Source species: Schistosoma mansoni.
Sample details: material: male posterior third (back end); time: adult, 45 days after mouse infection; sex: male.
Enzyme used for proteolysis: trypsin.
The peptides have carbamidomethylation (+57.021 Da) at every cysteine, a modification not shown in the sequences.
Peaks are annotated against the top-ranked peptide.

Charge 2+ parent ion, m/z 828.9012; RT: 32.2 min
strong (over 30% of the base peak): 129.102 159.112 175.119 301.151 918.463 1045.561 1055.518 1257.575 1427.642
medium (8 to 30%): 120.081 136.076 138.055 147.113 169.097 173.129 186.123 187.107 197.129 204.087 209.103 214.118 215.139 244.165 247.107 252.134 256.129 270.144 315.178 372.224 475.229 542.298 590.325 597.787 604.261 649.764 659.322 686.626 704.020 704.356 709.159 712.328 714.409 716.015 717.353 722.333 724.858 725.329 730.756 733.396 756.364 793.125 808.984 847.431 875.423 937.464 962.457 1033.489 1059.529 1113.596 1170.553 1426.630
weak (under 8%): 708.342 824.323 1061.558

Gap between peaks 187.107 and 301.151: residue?
The gap is 114.044, which matches asparagine (N), residue mass 114.043.

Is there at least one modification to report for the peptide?
No, there is none to report.

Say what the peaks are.
y1 +R 175.119; y6 733.396; y7 +N 847.431; y8 +A 918.463; y9 +H 1055.518; y10 +D 1170.553; y11 +S 1257.575; b2 +SV 187.107; b3 +N 301.151; b2-18 169.097; a2 159.112

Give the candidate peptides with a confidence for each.
1) SVNVSDHANESTQLR: almost certain, 99%

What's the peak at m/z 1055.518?
m/z 1055.518 is due to y9, that is, the last 9 residues (HANESTQLR), charge 1+.

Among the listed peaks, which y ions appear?
y1, y6, y7, y8, y9, y10 and y11.